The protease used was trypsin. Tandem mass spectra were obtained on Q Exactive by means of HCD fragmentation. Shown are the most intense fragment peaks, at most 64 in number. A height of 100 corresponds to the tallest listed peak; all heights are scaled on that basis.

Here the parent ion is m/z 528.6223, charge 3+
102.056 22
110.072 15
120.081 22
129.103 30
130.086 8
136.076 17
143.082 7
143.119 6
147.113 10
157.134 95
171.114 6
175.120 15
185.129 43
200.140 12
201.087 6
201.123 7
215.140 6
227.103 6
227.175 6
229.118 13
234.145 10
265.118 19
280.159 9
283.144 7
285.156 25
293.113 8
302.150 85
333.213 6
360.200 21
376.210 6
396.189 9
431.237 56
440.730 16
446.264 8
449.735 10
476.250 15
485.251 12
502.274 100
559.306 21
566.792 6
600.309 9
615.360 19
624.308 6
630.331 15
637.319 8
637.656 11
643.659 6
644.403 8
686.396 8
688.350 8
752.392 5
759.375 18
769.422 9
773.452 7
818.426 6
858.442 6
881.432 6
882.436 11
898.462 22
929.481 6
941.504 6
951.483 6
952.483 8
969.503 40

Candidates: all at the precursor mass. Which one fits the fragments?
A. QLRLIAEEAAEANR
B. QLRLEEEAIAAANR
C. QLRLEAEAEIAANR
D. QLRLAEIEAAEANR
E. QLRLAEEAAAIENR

Option: B; peptide: QLRLEEEAIAAANR.

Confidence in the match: 0.99
Interpreted peaks: 175.120 (y1); 360.200 (y3); 431.237 (y4); 502.274 (y5); 615.360 (y6); 686.396 (y7); 769.422 (b6); 898.462 (b7); 449.735 (b7^2); 969.503 (b8); 485.251 (b8^2); 752.392 (b6-NH3); 376.210 (b6-H2O^2); 881.432 (b7-NH3); 440.730 (b7-H2O^2); 951.483 (b8-H2O); 952.483 (b8-NH3); 476.250 (b8-H2O^2); 941.504 (a8); 102.056 (immonium E)
Probable second peptide in the scan: AIEYFLKDHLGEHPEVSK (4+, m/z 528.77): 147.113 (y1); 185.129 (b2); 234.145 (y2); 333.213 (y3); 559.306 (y5); 624.308 (b5); 882.436 (y8)